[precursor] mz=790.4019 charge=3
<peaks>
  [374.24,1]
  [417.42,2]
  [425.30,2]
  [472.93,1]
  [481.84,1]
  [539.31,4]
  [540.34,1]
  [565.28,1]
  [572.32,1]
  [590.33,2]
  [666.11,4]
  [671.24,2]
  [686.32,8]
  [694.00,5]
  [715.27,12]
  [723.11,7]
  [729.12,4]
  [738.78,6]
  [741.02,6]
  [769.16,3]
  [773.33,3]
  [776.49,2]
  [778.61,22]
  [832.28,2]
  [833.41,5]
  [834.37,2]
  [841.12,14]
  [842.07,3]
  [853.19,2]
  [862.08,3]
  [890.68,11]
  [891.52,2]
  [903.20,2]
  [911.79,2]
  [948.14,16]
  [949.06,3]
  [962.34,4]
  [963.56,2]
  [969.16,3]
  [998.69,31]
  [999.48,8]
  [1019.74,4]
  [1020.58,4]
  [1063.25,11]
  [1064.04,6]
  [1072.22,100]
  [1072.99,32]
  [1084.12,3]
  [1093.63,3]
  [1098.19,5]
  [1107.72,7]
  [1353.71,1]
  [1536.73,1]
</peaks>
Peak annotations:
374.24  b3+
539.31  y4+
540.34  y4+ M+1
590.33  b5+
666.11  y16+++
671.24  b6-H2O+
686.32  y5+
715.27  y17+++
738.78  y18+++
741.02  y11++
769.16  b13++
776.49  b7+
833.41  y6+
834.37  y6+ M+1
841.12  y13++
890.68  y14++
948.14  y15++
962.34  y7+
998.69  y16++
1063.25  y17-H2O++
1072.22  y17++
1098.19  b18++
1107.72  y18++
1536.73  b13+
Best match: [Acetyl]-LAFTDVSIKNFEEFFNLHR
Estimated confidence: highly likely
Calculated mass: 2368.1852 Da; Share of listed intensity explained: 66%; Bond coverage: 13 of 18; Taxon: Homo sapiens; Observed mass: 2368.184 Da

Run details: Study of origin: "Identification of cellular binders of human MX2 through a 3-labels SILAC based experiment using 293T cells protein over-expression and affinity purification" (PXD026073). The sample material stems from Homo sapiens. Sample conditions: strain: 293T; material: cell lysate; extract: streptavidin affinity purification. The digest was prepared with trypsin. Spectra were acquired on LTQ Orbitrap Velos. Fragments were measured at unit resolution, so match them within 0.5 m/z.